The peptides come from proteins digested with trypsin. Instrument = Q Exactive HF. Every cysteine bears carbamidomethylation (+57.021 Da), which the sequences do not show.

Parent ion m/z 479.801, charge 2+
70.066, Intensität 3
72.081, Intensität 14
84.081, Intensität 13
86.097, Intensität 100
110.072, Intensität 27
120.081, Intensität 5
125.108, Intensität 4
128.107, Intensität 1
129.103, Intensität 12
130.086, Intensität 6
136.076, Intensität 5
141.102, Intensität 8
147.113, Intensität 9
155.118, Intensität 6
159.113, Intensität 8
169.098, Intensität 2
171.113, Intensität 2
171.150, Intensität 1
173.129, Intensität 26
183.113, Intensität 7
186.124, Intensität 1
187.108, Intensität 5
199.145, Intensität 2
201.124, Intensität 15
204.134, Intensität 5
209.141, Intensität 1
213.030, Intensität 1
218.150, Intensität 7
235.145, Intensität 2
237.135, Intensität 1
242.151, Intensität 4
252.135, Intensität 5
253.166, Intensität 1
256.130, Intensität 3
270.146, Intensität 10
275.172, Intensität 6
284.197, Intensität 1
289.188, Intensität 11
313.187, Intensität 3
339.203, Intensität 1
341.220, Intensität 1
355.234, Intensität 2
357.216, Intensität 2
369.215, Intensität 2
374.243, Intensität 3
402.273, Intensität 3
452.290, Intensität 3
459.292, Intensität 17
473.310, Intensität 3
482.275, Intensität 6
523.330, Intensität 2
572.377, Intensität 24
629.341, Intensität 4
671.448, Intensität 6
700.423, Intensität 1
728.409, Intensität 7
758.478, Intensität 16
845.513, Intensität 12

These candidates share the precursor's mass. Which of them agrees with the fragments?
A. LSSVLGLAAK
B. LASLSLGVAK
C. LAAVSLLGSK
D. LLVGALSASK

A (LSSVLGLAAK). How many b and y ions does each candidate match? 10 for A, 4 for B, 3 for C and 2 for D.

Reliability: firm, 99%
Peak assignments: {"72.08": "imm(V)", "84.08": "imm(K-17)", "86.10": "imm(L/I)", "129.10": "y1-18", "130.09": "y1-17", "147.11": "y1", "159.11": "int. SV-28", "169.10": "int. SV-18", "171.11": "int. LG", "173.13": "a2", "183.11": "b2-18", "187.11": "int. SV", "201.12": "b2", "218.15": "y2", "242.15": "int. GLA", "270.15": "b3-18", "284.20": "int. LGL", "289.19": "y3", "313.19": "int. GLAA", "355.23": "int. LGLA", "357.22": "int. SVLG", "369.22": "b4-18", "402.27": "y4", "459.29": "y5", "572.38": "y6", "671.45": "y7", "758.48": "y8", "845.51": "y9"}